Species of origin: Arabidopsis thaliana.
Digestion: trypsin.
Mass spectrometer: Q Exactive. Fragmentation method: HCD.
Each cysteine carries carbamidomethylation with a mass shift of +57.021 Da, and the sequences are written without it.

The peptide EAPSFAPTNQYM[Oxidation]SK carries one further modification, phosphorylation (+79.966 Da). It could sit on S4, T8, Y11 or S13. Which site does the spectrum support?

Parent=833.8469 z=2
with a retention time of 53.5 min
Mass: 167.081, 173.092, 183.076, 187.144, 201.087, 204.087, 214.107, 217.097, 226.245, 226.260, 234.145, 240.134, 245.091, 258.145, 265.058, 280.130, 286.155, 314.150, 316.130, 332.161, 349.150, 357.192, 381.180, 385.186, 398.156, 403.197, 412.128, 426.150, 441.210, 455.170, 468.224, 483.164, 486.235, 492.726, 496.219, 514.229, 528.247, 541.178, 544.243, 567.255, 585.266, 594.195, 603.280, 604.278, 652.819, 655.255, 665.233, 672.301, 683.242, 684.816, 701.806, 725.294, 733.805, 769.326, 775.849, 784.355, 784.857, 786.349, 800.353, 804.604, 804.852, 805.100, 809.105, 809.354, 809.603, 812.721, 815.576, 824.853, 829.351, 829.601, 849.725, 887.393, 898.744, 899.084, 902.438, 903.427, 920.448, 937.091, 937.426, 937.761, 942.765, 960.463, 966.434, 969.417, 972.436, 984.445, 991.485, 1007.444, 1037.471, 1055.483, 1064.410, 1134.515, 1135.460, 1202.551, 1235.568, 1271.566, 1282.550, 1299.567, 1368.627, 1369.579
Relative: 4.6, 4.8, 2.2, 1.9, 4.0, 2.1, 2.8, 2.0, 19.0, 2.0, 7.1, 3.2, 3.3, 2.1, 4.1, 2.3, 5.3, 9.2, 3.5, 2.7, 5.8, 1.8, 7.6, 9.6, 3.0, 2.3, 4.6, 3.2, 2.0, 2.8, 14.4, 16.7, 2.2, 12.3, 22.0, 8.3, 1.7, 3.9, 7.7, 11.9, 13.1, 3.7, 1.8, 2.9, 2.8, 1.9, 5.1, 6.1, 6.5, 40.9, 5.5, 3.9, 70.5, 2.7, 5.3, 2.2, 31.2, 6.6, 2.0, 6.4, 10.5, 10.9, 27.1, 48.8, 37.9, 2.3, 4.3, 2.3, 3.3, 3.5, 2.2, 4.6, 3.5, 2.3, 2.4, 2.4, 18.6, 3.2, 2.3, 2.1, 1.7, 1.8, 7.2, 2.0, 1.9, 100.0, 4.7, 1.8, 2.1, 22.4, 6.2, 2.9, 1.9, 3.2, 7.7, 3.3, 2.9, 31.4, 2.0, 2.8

The modification must be on S4, not on T8, to fit y8++ at 492.726, y8 at 984.445 and y9 at 1055.483. Fits S4, not Y11: y8++ at 492.726, y8 at 984.445 and y9 at 1055.483. When tested against y8++ at 492.726, y8 at 984.445 and y9 at 1055.483, the placement at S4 holds and the placement at S13 does not. With the modification at S4, the peptide reads EAPS[Phospho]FAPTNQYM[Oxidation]SK.

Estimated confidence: 99%
Assignments:
- 234.145: y2 +SK
- 381.180: y3 +M[Oxidation]
- 544.243: y4 +Y
- 672.301: y5 +Q
- 786.349: y6 +N
- 887.393: y7 +T
- 984.445: y8 +P
- 492.726: y8++
- 1055.483: y9 +A
- 528.247: y9++
- 1202.551: y10 +F
- 733.805: y12++ +PS[Phospho]
- 769.326: y13++ +A
- 201.087: b2 +EA
- 683.242: b6
- 920.448: y8-CH4SO
- 966.434: y8-H2O
- 991.485: y9-CH4SO
- 1037.471: y9-H2O
- 1271.566: y11-H3PO4
- 1368.627: y12-H3PO4
- 684.816: y12-H3PO4++
- 701.806: y12-CH4SO++
- 725.294: y12-NH3++
- 183.076: b2-H2O
- 280.130: b3-H2O
- 514.229: b5-H3PO4
- 594.195: b5-H2O
- 585.266: b6-H3PO4
- 665.233: b6-H2O
- 173.092: a2
- 784.857: precursor-H3PO4++
- 265.058: internal-PS[Phospho]
- 412.128: internal-PS[Phospho]F
- 441.210: internal-PTNQ
- 483.164: internal-APS[Phospho]F